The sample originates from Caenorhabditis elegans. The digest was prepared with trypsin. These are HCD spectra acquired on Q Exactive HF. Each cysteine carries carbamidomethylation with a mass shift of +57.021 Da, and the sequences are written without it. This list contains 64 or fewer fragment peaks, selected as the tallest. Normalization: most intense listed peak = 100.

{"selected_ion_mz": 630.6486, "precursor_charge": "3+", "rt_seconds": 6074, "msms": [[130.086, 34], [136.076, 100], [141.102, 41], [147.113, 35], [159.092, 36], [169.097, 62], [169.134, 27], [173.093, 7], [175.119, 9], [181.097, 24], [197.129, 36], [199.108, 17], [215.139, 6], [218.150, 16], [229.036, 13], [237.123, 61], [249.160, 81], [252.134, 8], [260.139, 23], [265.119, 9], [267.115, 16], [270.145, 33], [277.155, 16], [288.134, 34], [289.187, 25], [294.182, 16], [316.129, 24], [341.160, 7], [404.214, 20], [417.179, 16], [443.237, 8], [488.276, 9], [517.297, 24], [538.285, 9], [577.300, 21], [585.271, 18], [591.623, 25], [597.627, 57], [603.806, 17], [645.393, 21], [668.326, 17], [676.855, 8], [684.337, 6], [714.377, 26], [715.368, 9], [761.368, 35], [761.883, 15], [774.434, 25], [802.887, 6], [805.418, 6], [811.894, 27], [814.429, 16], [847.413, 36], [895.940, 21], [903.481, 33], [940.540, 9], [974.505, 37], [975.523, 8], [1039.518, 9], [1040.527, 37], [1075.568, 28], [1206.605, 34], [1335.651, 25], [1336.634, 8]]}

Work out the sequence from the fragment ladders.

Converting the precursor at m/z 630.6486 (3+) to neutral mass gives 1888.924 Da.

The y ions, taken from the C-terminus, build up from water plus a proton (19.018):
y1 147.113: +128.095 = K
y2 218.150: +71.037 = A
y3 289.187: +71.037 = A
y4 404.214: +115.027 = D
y5 517.297: +113.083 = L/I
y6 645.393: +128.096 = K
y7 774.434: +129.041 = E
y8 903.481: +129.047 = E
y9 974.505: +71.024 = A
y10 1075.568: +101.063 = T
y11 1206.605: +131.037 = M
y12 1335.651: +129.046 = E
From the final y ion to the full peptide (MH+): 554.28 = an unassigned stretch

b series, read from the N-terminus, starting from a proton (1.007):
b2 197.129: +196.122 = a gap, perhaps P + V
b(n) 684.337: +487.208 = an unassigned stretch

Across the two ladders, b 197.129 to the complement of y 1335.651: 358.16 = an unassigned stretch

These steps get as far as [196.122 Da][358.16 Da]EMTAEEKLDAAK, leaving the gaps open. Each L may be isoleucine.

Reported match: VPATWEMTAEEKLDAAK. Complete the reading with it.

- VP: calculated 196.121, observed 196.122
- ATW: calculated 358.164, observed 358.16
Its calculated mass is 1888.924 Da, and the precursor gives 1888.924.

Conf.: 99%
Matched peaks:
* 147.113 = y1
* 218.150 = y2
* 289.187 = y3
* 404.214 = y4
* 517.297 = y5
* 645.393 = y6
* 774.434 = y7
* 903.481 = y8
* 974.505 = y9
* 1075.568 = y10
* 538.285 = y10^2+
* 1206.605 = y11
* 603.806 = y11^2+
* 1335.651 = y12
* 668.326 = y12^2+
* 761.368 = y13^2+
* 811.894 = y14^2+
* 847.413 = y15^2+
* 895.940 = y16^2+
* 597.627 = y16^3+
* 197.129 = b2
* 684.337 = b6
* 130.086 = y1-NH3
* 443.237 = y8-H2O^2+
* 802.887 = y14-H2O^2+
* 169.134 = a2
* 141.102 = int. PA-CO
* 169.097 = int. PA
* 173.093 = int. AT
* 252.134 = int. PAT-H2O
* 260.139 = int. TW-CO
* 270.145 = int. PAT
* 288.134 = int. TW
* 316.129 = int. WE
* 417.179 = int. TWE
* 585.271 = int. PATWE
* 159.092 = Imm-W